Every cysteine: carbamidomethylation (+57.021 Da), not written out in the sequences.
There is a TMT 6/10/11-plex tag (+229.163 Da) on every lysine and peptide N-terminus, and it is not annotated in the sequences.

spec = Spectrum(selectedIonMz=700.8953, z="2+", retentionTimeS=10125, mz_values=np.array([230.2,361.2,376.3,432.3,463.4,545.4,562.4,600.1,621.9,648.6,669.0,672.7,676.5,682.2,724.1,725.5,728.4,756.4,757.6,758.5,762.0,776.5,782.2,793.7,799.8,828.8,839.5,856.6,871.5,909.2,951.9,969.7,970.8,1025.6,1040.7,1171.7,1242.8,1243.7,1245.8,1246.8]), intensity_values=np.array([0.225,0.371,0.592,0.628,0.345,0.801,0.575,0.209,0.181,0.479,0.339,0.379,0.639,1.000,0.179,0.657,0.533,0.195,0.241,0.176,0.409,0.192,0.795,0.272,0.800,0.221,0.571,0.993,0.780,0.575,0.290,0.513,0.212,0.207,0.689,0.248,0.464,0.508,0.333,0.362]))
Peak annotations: y1 = 376.3, y2 = 562.4, y3 = 725.5, y4 = 856.6, y5 = 969.7, y6 = 1040.7, b1 = 361.2, b2 = 432.3, b3 = 545.4, b4 = 676.5, b5 = 839.5, b6 = 1025.6, y5 isotope = 970.8
Putative IDs:
1) MAIMYWK | 99%
Elemental formula: C61[13C]8H107N11[15N]2O13S2
Intensity explained: 41%
Backbone bonds with an ion: 6 of 6
Protein match: Mediator of RNA polymerase II transcription subunit 1 (MED1, Q15648)
Protein positions: 187-193
Precursor neutral mass: 1399.776 Da
Residues the ladder does not order: none

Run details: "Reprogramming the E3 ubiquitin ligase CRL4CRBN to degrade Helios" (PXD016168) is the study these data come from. Organism: Homo sapiens. Recorded for this sample: run type: fraction series; strain: Jurkat; material: cells; health: T-cell acute lymphoblastic leukemia cell line; time: 4 hours; tmt channels: vehicle (DMSO) x3, ALV1 1 µM, ALV2 1 µM; fraction: 18. The digesting enzyme was trypsin. MS2 spectra: CID, acquired on Orbitrap Fusion Lumos. Fragments were measured at unit resolution, so match them within 0.5 m/z.